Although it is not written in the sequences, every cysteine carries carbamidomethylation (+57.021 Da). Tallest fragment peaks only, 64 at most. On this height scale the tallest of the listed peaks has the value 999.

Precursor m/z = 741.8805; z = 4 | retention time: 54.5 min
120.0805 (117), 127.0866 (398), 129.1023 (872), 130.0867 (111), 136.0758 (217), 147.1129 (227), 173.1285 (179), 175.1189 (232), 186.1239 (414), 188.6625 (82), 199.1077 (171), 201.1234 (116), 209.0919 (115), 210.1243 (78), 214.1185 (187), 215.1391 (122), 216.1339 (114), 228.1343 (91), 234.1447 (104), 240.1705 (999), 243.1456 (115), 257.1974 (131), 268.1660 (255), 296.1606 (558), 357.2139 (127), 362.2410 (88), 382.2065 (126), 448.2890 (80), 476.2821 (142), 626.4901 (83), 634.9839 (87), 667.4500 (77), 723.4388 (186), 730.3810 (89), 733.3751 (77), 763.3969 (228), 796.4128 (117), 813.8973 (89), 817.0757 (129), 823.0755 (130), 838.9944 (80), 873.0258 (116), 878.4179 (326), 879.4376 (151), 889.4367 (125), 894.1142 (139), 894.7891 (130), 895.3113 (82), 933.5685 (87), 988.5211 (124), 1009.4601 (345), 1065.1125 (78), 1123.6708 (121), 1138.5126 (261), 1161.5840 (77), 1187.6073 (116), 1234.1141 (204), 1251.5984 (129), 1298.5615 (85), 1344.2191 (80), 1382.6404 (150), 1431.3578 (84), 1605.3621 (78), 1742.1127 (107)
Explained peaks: [(147.1129, "y1 +K"), (234.1447, "y2 +S"), (362.2410, "y3 +K"), (476.2821, "y4 +N"), (763.3969, "y7 +GTE"), (382.2065, "y7²⁺"), (878.4179, "y8 +D"), (1009.4601, "y9 +M"), (1138.5126, "y10 +E"), (1251.5984, "y11 +I"), (1382.6404, "y12 +M"), (1234.1141, "y21²⁺"), (823.0755, "y21³⁺"), (894.1142, "y23³⁺ +NV"), (129.1023, "y1-H2O"), (130.0867, "y1-NH3"), (216.1339, "y2-H2O"), (268.1660, "b2-NH3"), (257.1974, "a2"), (357.2139, "int. KID")]
Peptide candidates:
  (carb)-KLNVTEQEKIDKLMIEMDGTENKSK (high, 95%)
Explained intensity: 38% | Bond coverage: 12 of 24 | Precursor neutral mass: 2963.493 Da | Order not shown by the fragments: K1-L2, N3-V4, T5-L13, G19-E21

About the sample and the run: Origin (species): Homo sapiens. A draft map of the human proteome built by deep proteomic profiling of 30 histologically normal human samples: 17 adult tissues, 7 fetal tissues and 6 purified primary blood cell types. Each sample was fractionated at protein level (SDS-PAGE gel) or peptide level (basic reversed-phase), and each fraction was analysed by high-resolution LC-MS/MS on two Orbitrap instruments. Sample details: clinical group: histologically normal; time: fetal; material: ovary; extract: basic reversed-phase peptide fractionation; method: basic reversed-phase fractionation, LTQ Orbitrap Elite; fraction: 06. Protease used: trypsin. Fragmentation type: HCD.